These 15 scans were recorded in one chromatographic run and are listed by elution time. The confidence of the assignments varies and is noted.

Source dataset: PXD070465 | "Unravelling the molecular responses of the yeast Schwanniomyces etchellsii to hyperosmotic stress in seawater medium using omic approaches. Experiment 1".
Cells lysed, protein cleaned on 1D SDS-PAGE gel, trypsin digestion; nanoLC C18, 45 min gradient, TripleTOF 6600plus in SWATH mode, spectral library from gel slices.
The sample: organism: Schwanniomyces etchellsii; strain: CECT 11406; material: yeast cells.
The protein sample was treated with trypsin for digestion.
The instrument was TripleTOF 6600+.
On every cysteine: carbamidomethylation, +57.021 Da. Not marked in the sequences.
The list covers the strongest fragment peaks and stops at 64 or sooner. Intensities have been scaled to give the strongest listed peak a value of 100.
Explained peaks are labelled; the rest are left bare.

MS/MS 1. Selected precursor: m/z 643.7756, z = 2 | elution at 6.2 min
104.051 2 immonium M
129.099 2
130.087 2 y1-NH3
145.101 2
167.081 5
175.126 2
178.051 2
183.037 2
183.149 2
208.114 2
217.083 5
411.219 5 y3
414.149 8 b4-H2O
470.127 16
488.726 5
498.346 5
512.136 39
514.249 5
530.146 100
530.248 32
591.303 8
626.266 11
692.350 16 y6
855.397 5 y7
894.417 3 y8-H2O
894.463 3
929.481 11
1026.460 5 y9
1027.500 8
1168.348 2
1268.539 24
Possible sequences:
#1 EMNGYSGHTYK	0.90
Intensity explained: 14%

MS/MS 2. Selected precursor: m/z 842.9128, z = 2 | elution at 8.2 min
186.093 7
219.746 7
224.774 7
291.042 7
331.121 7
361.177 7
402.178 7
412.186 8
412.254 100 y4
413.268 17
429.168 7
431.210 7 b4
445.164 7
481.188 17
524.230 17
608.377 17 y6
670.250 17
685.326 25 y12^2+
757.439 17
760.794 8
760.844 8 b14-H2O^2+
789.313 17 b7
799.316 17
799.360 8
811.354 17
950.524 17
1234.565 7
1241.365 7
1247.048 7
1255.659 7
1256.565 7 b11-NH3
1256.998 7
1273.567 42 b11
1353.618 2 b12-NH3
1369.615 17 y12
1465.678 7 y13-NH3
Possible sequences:
#1 TTLDENDCKPVPPAK	0.90
Intensity explained: 49%

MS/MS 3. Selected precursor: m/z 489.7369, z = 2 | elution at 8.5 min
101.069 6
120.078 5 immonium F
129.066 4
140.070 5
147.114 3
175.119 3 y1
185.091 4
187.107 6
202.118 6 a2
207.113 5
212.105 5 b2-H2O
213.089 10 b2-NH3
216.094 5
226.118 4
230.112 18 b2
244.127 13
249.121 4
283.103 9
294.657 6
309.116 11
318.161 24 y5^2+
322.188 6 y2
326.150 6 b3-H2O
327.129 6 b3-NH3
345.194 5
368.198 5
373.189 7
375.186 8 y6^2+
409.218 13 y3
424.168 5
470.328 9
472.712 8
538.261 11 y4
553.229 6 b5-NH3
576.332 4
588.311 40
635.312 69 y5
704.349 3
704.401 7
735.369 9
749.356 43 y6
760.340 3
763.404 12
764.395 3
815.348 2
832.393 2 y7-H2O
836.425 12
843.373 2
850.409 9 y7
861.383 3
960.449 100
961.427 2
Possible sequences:
#1 QTNPESFR	0.99
Intensity explained: 43%

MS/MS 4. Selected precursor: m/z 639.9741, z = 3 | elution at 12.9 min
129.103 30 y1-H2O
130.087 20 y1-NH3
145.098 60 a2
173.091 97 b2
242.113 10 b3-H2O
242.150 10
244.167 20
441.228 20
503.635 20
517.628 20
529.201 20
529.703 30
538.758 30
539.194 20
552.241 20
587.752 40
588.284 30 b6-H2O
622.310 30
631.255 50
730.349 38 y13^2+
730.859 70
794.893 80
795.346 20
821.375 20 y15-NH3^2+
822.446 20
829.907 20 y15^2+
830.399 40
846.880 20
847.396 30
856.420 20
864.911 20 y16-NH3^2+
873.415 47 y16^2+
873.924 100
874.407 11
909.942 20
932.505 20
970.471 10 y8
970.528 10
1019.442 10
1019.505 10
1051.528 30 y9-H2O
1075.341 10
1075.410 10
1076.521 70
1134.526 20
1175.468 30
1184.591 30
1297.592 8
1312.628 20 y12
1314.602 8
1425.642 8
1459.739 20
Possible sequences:
#1 TASAQFEGGVHGLHSYEK	0.90
Intensity explained: 31%

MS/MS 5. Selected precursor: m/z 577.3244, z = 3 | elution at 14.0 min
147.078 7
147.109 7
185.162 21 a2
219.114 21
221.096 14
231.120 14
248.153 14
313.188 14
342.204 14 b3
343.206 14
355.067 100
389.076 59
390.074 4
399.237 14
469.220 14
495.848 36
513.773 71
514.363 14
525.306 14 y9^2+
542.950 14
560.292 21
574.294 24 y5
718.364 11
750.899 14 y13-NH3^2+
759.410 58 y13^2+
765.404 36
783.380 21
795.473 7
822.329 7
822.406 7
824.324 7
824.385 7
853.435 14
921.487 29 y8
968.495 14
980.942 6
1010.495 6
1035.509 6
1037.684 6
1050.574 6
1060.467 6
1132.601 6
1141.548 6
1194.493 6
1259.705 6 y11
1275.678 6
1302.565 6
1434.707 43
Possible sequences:
#1 LVEEPLKPLHDGQVR	0.90
Intensity explained: 21%

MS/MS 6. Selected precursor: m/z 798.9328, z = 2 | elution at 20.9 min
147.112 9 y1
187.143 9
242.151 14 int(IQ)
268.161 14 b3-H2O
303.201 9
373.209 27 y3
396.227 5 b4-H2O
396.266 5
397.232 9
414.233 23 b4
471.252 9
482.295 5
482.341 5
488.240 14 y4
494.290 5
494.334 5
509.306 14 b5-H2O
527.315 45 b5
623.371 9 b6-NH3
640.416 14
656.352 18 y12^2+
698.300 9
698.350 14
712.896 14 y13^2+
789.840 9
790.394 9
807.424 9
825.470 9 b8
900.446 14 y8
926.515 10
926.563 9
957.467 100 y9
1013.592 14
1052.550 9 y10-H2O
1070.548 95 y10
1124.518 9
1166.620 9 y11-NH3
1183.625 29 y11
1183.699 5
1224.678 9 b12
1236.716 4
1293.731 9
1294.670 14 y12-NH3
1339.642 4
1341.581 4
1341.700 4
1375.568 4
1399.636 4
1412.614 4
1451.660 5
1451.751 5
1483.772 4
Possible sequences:
#1 ATIQILGQQGVDPEK	0.99
Intensity explained: 69%

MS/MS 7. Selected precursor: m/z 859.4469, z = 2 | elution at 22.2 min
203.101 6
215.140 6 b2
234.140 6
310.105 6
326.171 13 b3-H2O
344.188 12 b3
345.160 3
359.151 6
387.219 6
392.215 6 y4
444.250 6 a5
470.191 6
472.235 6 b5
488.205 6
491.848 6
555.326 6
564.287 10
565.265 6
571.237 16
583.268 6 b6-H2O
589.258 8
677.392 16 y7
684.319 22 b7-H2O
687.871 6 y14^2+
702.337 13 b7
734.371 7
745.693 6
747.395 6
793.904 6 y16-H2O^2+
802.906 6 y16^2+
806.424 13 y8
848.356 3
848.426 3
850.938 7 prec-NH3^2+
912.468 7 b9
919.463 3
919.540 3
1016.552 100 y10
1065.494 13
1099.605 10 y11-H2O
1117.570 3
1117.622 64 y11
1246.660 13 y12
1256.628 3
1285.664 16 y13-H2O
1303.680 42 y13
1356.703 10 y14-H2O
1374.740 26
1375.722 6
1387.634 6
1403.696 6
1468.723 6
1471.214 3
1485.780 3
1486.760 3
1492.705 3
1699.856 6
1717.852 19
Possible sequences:
#1 ITEAGETPLELATASSK	0.99
Intensity explained: 63%

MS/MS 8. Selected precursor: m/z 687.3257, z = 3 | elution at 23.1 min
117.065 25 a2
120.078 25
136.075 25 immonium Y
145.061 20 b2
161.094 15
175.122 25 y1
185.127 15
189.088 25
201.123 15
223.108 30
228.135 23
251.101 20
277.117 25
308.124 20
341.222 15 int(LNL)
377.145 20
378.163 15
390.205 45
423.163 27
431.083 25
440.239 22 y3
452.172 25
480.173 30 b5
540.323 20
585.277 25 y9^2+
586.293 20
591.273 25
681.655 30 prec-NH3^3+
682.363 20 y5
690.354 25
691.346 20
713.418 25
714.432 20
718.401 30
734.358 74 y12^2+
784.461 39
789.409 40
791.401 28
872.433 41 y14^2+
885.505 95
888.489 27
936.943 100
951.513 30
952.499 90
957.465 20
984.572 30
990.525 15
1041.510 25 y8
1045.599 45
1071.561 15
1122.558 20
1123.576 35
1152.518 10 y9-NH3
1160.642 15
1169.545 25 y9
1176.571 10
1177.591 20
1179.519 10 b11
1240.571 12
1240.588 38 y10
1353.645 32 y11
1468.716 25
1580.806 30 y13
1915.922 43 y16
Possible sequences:
#1 GSGDYLNLAQCAQEIQHR	0.99
Intensity explained: 31%
Looks chimeric with: EFLVTAPSPIATK (2+), giving 277.117: b2 | 390.205: b3 | 713.418: y7 | 784.461: y8 | 885.505: y9 | 984.572: y10

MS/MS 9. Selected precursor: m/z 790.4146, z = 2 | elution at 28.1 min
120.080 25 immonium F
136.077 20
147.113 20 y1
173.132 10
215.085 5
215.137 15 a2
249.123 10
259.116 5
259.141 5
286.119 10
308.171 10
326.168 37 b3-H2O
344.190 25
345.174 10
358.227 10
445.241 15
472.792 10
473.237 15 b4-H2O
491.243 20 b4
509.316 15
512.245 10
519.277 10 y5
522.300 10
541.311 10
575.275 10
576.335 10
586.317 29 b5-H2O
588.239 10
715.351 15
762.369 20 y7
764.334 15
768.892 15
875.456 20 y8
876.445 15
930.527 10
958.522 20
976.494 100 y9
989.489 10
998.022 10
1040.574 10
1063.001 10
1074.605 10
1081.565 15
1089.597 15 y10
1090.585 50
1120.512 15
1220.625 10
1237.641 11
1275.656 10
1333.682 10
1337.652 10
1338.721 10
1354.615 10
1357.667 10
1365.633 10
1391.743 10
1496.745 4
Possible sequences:
#1 ELTFLTIQDSDAVK	0.90
Intensity explained: 37%

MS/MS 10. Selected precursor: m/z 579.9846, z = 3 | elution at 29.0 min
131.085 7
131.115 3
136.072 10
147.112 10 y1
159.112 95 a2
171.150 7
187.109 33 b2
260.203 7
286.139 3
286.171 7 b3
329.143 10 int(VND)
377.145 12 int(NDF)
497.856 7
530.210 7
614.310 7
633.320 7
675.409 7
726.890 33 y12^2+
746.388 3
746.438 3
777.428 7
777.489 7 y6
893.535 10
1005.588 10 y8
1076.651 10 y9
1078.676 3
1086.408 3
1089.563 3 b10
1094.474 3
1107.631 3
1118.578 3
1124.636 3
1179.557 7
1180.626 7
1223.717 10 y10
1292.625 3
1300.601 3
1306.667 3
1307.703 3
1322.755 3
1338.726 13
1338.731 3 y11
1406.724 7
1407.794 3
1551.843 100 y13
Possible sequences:
#1 SVVNDFAIDKEFLIK	0.99
Intensity explained: 68%

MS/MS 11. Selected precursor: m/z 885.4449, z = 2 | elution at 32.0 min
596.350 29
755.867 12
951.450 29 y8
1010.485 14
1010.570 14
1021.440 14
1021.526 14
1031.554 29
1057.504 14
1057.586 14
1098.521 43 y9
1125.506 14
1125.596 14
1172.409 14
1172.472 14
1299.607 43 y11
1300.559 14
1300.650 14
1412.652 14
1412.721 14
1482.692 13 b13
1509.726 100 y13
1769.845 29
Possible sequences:
#1 FLPLNSFTNETSMLR	0.90
Intensity explained: 43%

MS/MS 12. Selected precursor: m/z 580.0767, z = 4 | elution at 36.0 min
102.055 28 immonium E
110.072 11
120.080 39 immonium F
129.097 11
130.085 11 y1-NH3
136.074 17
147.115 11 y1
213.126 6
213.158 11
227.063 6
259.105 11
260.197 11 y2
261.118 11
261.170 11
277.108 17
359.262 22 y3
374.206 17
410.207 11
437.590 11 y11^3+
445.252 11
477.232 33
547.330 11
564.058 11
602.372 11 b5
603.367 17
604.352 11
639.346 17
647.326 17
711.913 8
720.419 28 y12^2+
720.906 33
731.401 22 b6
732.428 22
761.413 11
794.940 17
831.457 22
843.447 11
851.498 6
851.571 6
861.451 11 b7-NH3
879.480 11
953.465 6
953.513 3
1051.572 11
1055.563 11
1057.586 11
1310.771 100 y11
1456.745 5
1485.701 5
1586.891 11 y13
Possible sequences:
#1 KVFLNEFEPLREDLLDVIK	0.90
Intensity explained: 41%

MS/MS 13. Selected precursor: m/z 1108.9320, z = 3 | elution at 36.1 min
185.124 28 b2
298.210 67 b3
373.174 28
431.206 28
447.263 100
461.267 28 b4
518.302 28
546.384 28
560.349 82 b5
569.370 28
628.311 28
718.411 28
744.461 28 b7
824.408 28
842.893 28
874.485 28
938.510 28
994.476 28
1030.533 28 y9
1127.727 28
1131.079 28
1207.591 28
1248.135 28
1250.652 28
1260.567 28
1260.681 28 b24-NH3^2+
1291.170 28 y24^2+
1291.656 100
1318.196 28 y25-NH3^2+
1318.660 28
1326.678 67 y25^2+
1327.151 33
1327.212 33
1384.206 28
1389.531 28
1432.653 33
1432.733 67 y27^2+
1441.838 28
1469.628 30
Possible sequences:
#1 ALLYVIASPVGPYYATGFKPVSLEASENLVR	0.60
#2 other	0.40

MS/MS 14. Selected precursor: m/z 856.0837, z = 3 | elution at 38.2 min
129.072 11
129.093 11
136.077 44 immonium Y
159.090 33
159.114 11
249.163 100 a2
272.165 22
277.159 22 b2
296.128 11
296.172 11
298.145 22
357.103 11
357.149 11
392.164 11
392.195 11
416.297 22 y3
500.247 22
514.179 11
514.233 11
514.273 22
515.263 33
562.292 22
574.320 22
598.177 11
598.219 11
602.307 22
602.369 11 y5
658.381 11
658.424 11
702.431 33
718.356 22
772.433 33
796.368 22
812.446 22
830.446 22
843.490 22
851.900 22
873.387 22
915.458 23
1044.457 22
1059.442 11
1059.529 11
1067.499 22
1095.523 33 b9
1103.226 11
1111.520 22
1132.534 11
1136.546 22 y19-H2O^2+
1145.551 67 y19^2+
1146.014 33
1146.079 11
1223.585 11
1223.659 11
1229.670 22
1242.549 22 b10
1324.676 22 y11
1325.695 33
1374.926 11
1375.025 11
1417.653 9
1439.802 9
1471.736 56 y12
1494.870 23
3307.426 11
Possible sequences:
#1 YLDTDTCLIFTTLDEYEGKLR	0.90
Intensity explained: 31%

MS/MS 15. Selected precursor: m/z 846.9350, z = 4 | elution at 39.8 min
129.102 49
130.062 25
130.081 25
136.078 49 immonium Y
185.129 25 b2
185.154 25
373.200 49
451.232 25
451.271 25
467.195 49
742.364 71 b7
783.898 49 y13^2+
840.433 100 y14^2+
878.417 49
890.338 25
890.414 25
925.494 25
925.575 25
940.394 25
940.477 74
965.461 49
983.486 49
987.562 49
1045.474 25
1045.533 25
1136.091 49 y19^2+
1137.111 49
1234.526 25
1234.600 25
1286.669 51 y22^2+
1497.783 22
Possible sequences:
#1 IAADEEIASTLYDLSLIEENENKVDHLALR	0.60
#2 other	0.40